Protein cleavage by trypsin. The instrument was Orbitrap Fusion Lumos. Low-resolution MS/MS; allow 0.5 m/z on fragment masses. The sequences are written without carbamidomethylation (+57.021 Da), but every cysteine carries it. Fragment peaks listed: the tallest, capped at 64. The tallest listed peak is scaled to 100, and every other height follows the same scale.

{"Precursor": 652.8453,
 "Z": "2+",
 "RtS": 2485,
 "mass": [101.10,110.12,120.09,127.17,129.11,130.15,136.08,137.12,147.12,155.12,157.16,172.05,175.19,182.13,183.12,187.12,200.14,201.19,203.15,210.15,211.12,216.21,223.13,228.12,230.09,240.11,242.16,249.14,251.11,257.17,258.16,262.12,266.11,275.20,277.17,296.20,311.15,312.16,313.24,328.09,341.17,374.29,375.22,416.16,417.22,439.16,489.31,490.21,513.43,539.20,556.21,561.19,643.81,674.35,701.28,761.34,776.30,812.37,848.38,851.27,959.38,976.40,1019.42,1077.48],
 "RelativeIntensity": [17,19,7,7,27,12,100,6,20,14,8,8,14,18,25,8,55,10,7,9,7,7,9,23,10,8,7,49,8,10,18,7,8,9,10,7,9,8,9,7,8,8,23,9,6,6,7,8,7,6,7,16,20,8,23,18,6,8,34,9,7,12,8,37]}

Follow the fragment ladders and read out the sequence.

The precursor at m/z 652.8453 with charge 2+ has a neutral mass of 1303.676 Da.

y series, reading in from the C-terminus, initial value water plus a proton (19.018):
y1 175.19: +156.17 = R
y2 262.12: +86.93 = S
y3 375.22: +113.10 = L/I
y4 490.21: +114.99 = D
y5 561.19: +70.98 = A
y6 674.35: +113.16 = L/I
y7 761.34: +86.99 = S
y8 848.38: +87.04 = S
y9 976.40: +128.02 = K/Q
y10 1077.48: +101.08 = T
Remainder from the last y ion to MH+: 227.20 = tentatively A + R, or K/Q + V, or L/I + N, order unknown

These singly charged ions give only part of the sequence: <gap 227.20>T(K/Q)SSLADLSR. Mass does not tell L from I, so L stands for either.

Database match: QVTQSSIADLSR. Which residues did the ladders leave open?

Gap 227.20 -> QV (227.127)
The whole peptide comes to 1303.673 Da, against 1303.676 measured.

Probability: 99%
Fragment assignments:
175.19	y1
262.12	y2
375.22	y3
490.21	y4
561.19	y5
674.35	y6
761.34	y7
848.38	y8
976.40	y9
1077.48	y10
539.20	y10^2
228.12	b2
157.16	y1-H2O
959.38	y9-NH3
210.15	b2-H2O
311.15	b3-H2O
439.16	b4-H2O
101.10	a1
200.14	a2
643.81	precursor-H2O^2